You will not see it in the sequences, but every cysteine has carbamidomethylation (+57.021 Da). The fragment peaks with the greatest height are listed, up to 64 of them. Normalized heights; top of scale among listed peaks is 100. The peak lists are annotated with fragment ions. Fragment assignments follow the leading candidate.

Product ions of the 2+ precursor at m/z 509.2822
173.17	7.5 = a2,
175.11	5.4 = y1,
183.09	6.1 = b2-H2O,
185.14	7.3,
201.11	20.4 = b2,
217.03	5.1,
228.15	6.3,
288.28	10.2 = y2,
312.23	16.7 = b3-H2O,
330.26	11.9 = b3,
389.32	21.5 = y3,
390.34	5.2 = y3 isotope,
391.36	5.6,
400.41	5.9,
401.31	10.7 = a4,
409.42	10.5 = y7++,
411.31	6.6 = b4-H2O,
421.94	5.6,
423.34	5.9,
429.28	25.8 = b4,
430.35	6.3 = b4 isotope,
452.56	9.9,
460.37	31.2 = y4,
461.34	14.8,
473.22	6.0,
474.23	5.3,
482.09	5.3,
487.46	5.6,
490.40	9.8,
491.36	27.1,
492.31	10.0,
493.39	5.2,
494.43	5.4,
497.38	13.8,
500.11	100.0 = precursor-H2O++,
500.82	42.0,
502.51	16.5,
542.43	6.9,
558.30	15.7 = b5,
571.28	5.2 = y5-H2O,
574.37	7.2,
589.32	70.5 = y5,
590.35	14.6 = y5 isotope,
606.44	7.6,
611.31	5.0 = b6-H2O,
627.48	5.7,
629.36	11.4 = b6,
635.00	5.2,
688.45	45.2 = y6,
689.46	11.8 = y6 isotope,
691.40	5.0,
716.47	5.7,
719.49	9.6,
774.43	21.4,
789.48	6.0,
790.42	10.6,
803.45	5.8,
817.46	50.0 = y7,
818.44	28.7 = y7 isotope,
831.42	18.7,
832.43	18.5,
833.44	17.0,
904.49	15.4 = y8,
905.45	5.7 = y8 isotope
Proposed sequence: LSEVEATLR
Confidence: 99%
PTMs: none
Intensity explained: 61%
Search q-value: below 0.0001
Observed mass: 1016.550 Da
Order not fixed by the main ion series: none

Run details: In terms of species, the sample is from Magallana gigas. Recorded for this sample: material: gill mitochondria; extract: phosphoprotein-enriched mitochondrial proteins. Digestion protease: trypsin. Fragments were measured at unit resolution, so match them within 0.5 m/z.